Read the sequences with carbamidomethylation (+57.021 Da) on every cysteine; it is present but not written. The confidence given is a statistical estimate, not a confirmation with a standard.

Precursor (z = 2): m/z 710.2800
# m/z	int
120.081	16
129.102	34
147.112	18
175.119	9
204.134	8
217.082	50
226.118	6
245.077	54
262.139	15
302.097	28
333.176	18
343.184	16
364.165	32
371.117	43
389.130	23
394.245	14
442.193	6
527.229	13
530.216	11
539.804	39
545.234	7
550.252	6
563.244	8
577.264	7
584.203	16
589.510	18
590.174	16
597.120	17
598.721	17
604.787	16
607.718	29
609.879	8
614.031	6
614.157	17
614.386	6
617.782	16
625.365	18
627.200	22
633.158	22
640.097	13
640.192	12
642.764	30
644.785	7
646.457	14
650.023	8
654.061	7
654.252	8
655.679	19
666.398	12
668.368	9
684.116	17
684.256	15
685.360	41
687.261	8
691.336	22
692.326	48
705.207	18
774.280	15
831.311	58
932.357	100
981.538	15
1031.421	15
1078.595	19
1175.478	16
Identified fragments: 147.112 y1 | 204.134 y2 | 364.165 y3 | 527.229 y4 | 687.261 y5 | 831.311 y7 | 932.357 y8 | 1031.421 y9 | 1175.478 y11 | 245.077 b2 | 302.097 b3 | 389.130 b4 | 129.102 y1-H2O | 371.117 b4-H2O | 217.082 a2
Sequences that fit:
1) N[Deamidated]EGSVTGSCYCGK (confidence 99%)
Molecular formula: C55H86N16O24S2 | Taxon: Homo sapiens | Observed mass: 1418.545 Da | Residues whose order the peaks leave open: N1-E2, G7-S8

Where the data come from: Species sampled: Homo sapiens. Experimental condition: material: ejaculated spermatozoa. Ions fragmented via HCD.